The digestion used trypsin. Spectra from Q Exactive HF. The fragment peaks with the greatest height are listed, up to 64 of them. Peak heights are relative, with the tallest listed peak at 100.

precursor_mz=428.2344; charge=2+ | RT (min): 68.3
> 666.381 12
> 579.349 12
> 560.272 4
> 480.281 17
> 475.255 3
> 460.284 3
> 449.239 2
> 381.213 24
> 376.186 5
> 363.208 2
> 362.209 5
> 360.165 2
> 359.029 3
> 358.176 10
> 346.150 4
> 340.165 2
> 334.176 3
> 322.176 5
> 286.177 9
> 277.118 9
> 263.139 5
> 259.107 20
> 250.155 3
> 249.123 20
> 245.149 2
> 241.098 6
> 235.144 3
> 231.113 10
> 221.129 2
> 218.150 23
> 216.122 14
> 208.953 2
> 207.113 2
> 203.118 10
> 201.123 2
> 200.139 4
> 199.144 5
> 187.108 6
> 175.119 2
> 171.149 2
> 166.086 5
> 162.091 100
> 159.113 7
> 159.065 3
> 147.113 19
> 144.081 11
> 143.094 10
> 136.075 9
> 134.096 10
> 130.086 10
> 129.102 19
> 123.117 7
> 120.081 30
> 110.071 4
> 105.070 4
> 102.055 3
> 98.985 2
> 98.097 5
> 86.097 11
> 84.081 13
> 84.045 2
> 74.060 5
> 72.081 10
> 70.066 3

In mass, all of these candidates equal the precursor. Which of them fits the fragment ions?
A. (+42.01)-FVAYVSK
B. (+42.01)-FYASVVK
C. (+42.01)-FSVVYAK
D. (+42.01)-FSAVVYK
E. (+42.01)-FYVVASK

Answer: C ((+42.01)-FSVVYAK). Matches among the b and y ions: 2 for A, 2 for B, 9 for C, 4 for D and 2 for E.

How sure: strong
Annotation:
* 72.081 = imm. V
* 84.081 = imm. K-NH3
* 120.081 = imm. F
* 129.102 = y1-H2O
* 130.086 = y1-NH3
* 136.075 = imm. Y
* 147.113 = y1
* 159.113 = internal SV-CO
* 162.091 = a1
* 171.149 = internal VV-CO
* 187.108 = internal SV
* 199.144 = internal VV
* 200.139 = y2-H2O
* 201.123 = y2-NH3
* 218.150 = y2
* 235.144 = internal VY-CO
* 249.123 = a2
* 259.107 = b2-H2O
* 263.139 = internal VY
* 277.118 = b2
* 286.177 = internal SVV
* 334.176 = internal VYA
* 358.176 = b3-H2O
* 362.209 = internal VVY
* 376.186 = b3
* 381.213 = y3
* 449.239 = internal SVVY
* 475.255 = b4
* 480.281 = y4
* 579.349 = y5
* 666.381 = y6